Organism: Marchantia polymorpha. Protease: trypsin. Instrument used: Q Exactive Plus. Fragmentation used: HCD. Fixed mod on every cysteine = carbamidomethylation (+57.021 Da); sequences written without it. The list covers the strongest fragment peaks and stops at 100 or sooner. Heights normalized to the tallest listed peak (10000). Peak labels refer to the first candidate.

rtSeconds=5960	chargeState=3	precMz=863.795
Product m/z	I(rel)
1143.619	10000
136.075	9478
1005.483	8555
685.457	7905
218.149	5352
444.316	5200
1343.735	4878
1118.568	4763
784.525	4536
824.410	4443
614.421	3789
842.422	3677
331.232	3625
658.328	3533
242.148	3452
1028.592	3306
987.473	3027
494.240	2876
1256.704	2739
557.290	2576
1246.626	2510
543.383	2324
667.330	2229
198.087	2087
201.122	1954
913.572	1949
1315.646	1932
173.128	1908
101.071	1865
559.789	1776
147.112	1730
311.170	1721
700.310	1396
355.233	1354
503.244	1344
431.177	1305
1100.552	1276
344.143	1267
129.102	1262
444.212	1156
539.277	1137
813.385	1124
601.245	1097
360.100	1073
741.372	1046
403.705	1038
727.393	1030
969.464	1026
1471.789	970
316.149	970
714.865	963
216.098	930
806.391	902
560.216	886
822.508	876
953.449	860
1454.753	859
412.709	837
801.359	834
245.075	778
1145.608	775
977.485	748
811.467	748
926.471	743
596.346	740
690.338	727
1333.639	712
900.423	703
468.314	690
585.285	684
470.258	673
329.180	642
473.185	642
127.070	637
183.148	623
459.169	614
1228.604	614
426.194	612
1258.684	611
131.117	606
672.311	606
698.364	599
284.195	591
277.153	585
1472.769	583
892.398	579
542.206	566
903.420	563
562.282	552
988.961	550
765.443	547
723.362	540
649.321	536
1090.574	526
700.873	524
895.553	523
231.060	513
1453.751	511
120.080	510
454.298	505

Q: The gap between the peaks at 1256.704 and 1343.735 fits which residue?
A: Between the peaks lies a gap of 87.031, matching serine (S), for which the residue mass is 87.032.

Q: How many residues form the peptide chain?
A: Its length is 25 residues.

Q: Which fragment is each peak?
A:
m/z 147.112: y1
m/z 218.149: y2
m/z 331.232: y3
m/z 444.316: y4
m/z 543.383: y5
m/z 614.421: y6
m/z 685.457: y7
m/z 784.525: y8
m/z 913.572: y9
m/z 1028.592: y10
m/z 1143.619: y11
m/z 1256.704: y12
m/z 1343.735: y13
m/z 1471.789: y14
m/z 470.258: b5
m/z 557.290: b6
m/z 741.372: b8
m/z 842.422: b9
m/z 1005.483: b10
m/z 1118.568: b11
m/z 1246.626: b12
m/z 129.102: y1-H2O
m/z 201.122: y2-NH3
m/z 895.553: y9-H2O
m/z 1454.753: y14-NH3
m/z 727.393: y14-H2O^2
m/z 539.277: b6-H2O
m/z 723.362: b8-H2O
m/z 824.410: b9-H2O
m/z 987.473: b10-H2O
m/z 1100.552: b11-H2O
m/z 1228.604: b12-H2O
m/z 1315.646: b13-H2O
m/z 183.148: a2
m/z 284.195: a3
m/z 977.485: a10
m/z 1090.574: a11
m/z 198.087: QS-H2O internal
m/z 216.098: QS internal
m/z 231.060: DD internal
m/z 242.148: LQ internal
m/z 245.075: DE internal
m/z 277.153: YL internal
m/z 311.170: LQS-H2O internal
m/z 316.149: SLD internal
m/z 329.180: LQS internal
m/z 344.143: LDD internal
m/z 355.233: AAVL internal
m/z 360.100: DDE internal
m/z 431.177: SLDD internal
m/z 459.169: DDEV internal
m/z 473.185: LDDE internal
m/z 562.282: PSTYL internal
m/z 690.338: PSTYLQ internal
m/z 101.071: imm Q
m/z 136.075: imm Y

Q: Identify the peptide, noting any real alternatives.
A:
* LPTTGSPSTYLQSLDDEVAAVLIAK	probable, 90%
* PLTTGSPSTYLQSLDDEVAAVLIAK	outside chance, 5%
The order of two neighbouring residues is in doubt.

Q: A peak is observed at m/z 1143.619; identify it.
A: Peak m/z 1143.619 -> y11: the last 11 residues (DDEVAAVLIAK), charge 1+.

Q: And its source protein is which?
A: Protein transport protein SEC23 (AXG93_3719s1380, A0A176VM71), residues 693 to 717.

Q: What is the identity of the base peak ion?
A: Assignment for m/z 1143.619: y11, i.e. the last 11 residues (DDEVAAVLIAK), charge 1+.